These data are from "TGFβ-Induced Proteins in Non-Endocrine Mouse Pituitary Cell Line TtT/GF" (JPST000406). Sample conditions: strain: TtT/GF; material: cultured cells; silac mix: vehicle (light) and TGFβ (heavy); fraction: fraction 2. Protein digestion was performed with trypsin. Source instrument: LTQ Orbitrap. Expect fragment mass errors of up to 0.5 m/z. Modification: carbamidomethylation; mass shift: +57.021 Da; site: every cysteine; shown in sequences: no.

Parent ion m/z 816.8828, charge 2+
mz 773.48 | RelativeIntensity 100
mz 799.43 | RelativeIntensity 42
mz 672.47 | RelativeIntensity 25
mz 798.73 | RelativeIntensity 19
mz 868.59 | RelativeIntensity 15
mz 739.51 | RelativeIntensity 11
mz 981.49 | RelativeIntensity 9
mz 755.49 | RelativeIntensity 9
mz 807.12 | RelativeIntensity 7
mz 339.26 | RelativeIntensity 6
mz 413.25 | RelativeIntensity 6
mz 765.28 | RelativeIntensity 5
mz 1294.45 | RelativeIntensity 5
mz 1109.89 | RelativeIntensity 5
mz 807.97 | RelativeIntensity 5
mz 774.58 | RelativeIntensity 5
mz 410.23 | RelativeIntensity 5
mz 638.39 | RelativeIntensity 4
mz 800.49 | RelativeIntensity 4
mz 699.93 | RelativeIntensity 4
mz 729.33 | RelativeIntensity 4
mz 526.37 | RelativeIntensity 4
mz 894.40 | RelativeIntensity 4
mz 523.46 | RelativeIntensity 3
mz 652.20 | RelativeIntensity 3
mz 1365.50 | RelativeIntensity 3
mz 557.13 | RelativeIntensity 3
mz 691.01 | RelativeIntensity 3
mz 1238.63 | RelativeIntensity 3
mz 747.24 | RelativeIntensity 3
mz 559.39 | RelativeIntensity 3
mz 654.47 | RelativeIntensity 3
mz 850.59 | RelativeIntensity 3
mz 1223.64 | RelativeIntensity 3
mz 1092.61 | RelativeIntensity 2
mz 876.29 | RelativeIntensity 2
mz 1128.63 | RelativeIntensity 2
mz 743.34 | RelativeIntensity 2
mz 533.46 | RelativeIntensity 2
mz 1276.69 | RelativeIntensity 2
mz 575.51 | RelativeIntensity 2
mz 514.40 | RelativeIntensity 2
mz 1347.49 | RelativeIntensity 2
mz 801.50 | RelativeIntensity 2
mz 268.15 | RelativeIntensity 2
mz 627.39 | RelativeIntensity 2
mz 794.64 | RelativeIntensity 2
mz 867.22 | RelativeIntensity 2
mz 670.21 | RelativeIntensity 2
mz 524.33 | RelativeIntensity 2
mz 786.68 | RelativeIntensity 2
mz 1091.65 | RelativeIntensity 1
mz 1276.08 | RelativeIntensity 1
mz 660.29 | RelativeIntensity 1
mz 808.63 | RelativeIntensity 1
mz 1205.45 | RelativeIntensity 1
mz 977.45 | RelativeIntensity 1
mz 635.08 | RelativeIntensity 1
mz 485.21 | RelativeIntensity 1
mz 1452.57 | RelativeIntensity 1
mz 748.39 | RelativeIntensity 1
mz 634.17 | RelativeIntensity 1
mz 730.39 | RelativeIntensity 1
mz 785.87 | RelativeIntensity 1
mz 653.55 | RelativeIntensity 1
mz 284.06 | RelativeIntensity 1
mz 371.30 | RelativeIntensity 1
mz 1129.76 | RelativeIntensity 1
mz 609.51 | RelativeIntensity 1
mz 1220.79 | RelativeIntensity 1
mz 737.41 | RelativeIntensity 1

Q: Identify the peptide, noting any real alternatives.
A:
1. FSCEQLETDLAASR[Label:13C(6)] - 0.99

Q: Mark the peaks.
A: 339.26 -> y3, 410.23 -> y4, 523.46 -> y5, 638.39 -> y6, 652.20 -> b5, 699.93 -> y12++, 739.51 -> y7, 743.34 -> y13++, 747.24 -> b6-H2O, 765.28 -> b6, 850.59 -> y8-H2O, 868.59 -> y8, 876.29 -> b7-H2O, 894.40 -> b7, 981.49 -> y9, 1223.64 -> b10, 1238.63 -> y11, 1276.69 -> b11-H2O, 1294.45 -> b11, 1347.49 -> b12-H2O, 1365.50 -> b12

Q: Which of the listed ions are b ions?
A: b5, b6, b7, b10, b11 and b12.